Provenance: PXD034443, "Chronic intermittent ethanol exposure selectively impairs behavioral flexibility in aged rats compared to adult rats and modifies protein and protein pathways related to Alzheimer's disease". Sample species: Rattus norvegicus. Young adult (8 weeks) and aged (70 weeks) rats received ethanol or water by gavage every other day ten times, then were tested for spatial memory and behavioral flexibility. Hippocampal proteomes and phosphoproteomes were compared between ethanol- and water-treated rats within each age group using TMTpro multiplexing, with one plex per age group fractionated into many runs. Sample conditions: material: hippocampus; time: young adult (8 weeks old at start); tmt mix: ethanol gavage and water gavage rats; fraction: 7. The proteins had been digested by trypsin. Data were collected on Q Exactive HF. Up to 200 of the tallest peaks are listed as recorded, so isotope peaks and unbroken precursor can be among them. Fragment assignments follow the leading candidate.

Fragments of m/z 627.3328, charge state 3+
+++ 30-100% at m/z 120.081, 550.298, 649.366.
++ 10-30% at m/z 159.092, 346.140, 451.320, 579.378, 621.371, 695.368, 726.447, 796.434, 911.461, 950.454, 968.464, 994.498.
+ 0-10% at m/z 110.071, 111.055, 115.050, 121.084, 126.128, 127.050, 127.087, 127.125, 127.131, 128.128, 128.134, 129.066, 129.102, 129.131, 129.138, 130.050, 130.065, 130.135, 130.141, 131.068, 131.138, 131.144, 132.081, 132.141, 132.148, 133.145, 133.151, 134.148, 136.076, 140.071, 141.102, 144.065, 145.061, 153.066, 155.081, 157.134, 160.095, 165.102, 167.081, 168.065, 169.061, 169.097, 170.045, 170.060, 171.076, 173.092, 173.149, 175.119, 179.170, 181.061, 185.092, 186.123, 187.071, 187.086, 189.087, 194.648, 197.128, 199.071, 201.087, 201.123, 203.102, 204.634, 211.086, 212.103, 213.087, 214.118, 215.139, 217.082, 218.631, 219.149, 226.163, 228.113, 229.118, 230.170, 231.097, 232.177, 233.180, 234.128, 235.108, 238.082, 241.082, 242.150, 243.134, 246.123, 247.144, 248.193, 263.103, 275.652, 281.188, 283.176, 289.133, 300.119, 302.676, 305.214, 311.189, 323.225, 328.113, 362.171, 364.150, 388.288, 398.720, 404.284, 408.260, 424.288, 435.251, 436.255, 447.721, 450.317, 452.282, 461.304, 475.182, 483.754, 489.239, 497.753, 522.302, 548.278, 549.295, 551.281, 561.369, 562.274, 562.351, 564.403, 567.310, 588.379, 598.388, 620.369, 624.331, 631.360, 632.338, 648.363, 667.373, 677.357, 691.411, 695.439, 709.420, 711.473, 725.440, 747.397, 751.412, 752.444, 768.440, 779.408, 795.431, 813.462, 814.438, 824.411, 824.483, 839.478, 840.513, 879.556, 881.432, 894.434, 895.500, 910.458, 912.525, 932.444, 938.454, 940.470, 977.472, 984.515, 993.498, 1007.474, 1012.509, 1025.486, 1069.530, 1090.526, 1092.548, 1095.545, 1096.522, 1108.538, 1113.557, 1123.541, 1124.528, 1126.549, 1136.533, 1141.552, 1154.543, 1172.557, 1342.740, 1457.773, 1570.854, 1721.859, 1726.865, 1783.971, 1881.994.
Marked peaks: 120.081 is imm(F), 121.084 is imm(F) 13C, 126.128 is reporter, 127.125 is reporter, 127.131 is reporter, 128.128 is reporter, 128.134 is reporter, 129.131 is reporter, 129.138 is reporter, 130.135 is reporter, 130.141 is reporter, 131.138 is reporter, 131.144 is reporter, 132.141 is reporter, 132.148 is reporter, 133.145 is reporter, 133.151 is reporter, 134.148 is reporter, 159.092 is imm(W), 160.095 is imm(W) 13C, 226.163 is y1++, 305.214 is whole tag, 424.288 is a1, 451.320 is y1, 452.282 is b1, 549.295 is b2-H2O, 561.369 is y2-H2O, 562.351 is y2-NH3, 567.310 is b2, 579.378 is y2, 624.331 is b3, 667.373 is a4, 677.357 is b4-H2O, 695.368 is b4, 709.420 is y3-NH3, 726.447 is y3, 824.411 is b5, 881.432 is b6, 895.500 is y4-NH3, 912.525 is y4, 940.470 is a7, 950.454 is b7-H2O, 968.464 is b7, 1126.549 is a8, 1136.533 is b8-H2O, 1154.543 is b8
Top hit: [TMTpro]-FDGAEGSWFQK[TMTpro] (99%)
PTMs: a TMTpro tag on the N-terminus and a TMTpro tag on K11; Theoretical neutral mass: 1878.9761 Da; Precursor error: +0.2 ppm; Cleavages seen: 10 of 10; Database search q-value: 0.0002; Source protein: Rho guanine nucleotide exchange factor 1 (Arhgef1, Q9Z1I6); Residues: 498-508; Species: Rattus norvegicus; Precursor neutral mass: 1878.977 Da; Residues whose order the peaks leave open: none